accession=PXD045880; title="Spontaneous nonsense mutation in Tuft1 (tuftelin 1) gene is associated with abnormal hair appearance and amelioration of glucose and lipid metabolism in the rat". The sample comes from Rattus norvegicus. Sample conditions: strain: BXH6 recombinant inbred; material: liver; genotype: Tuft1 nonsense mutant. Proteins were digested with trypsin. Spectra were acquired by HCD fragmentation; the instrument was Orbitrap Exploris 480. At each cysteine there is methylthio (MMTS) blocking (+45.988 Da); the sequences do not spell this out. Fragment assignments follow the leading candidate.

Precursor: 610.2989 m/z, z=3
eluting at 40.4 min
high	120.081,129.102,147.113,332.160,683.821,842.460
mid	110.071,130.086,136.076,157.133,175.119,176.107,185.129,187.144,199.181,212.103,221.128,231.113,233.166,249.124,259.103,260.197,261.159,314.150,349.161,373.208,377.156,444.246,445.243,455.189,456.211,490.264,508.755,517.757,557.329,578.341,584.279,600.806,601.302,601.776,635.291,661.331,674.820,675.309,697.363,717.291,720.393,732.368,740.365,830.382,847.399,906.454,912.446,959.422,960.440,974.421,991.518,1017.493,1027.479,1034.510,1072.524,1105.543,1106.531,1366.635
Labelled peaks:
y12++ 683.821
imm. F 120.081
y1-H2O 129.102
b3-H2O 332.160
y1 147.113
imm. H 110.071
a2 221.128
y12-NH3++ 675.309
y2 261.159
y5 584.279
y1-NH3 130.086
b2-H2O 231.113
y9 1027.479
b2 249.124
y12 1366.635
y11++ 635.291
y8 912.446
y13++ 740.365
y12-H2O++ 674.820
PNQD internal 455.189
y6 697.363
b4-H2O 445.243
Interpretation: FTTIPNQDSQLGHENK - near certain
Elemental formula: C78H121N23O28; Calculated mass: 1827.8751 Da; Precursor error: -0.1 ppm; Intensity explained: 43%; Backbone bonds with an ion: 10 of 15; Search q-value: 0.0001; Source protein: DEP domain-containing protein 7 (Depdc7, Q4QR86); Residues: 134-149; Neutral mass: 1827.875 Da; Order not shown by the fragments: F1-T2, N6-Q7, S9-Q10, G12-E14